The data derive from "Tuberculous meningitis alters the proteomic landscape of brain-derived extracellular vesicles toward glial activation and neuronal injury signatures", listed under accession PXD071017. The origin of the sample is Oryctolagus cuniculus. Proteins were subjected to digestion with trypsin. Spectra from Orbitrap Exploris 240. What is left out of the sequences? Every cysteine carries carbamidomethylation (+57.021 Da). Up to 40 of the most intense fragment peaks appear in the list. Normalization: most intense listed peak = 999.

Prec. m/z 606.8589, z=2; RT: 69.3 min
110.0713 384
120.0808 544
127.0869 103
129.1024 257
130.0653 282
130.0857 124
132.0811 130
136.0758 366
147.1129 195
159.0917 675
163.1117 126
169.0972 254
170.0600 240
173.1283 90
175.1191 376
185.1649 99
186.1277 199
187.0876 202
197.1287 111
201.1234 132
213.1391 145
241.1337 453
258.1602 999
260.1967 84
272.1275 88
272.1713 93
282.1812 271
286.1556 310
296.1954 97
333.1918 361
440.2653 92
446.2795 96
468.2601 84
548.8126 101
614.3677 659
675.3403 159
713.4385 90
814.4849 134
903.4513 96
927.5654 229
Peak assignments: 147.11 (y_1), 333.19 (y_2), 446.28 (y_3), 614.37 (y_5), 713.44 (y_6), 814.48 (y_7), 927.57 (y_8), 286.16 (b_2), 129.10 (y_1-H2O), 130.09 (y_1-NH3), 258.16 (a_2), 169.10 (internal-PA), 173.13 (internal-TV-CO), 197.13 (internal-VP), 201.12 (internal-TV), 282.18 (internal-PAI), 468.26 (internal-PAIW), 159.09 (immonium W)
Shortlist: {"WVITVPAIWK": "high"}
Modified residues: none | Calculated mass: 1211.7067 Da | Intensity explained: 53% | Measured neutral mass: 1211.703 Da | Order taken from the database: W1-V2, P6-A7